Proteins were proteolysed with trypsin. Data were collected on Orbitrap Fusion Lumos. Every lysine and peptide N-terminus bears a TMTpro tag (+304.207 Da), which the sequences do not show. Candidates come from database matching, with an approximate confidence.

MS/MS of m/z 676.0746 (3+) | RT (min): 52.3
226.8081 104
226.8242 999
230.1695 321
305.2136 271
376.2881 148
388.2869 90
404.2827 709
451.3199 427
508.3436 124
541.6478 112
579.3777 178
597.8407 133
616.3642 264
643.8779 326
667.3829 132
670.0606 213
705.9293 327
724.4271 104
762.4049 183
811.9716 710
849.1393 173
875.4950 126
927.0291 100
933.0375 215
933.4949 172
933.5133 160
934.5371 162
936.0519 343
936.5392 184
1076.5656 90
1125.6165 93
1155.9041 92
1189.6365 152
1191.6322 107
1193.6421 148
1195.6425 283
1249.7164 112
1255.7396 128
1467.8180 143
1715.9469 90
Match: VPN[Deamidated]GKNLDAGK
Posterior probability: 98%
Mods: deamidation on N3; Elemental formula: C71[13C]21H155N17[15N]6O26; Calculated monoisotopic mass: 2025.2040 Da; Error: -1.0 ppm; Backbone bonds with an ion: 5 of 10; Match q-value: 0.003; Neutral mass: 2025.202 Da; Order not shown by the fragments: P2-N3, G4-D8
Assignments:
305.2136,tag ion
376.2881,a1+
404.2827,b1+
451.3199,y1+
508.3436,y2+
541.6478,y10+++
579.3777,y3+
616.3642,b3+
705.9293,y8++
724.4271,b8++
811.9716,y10++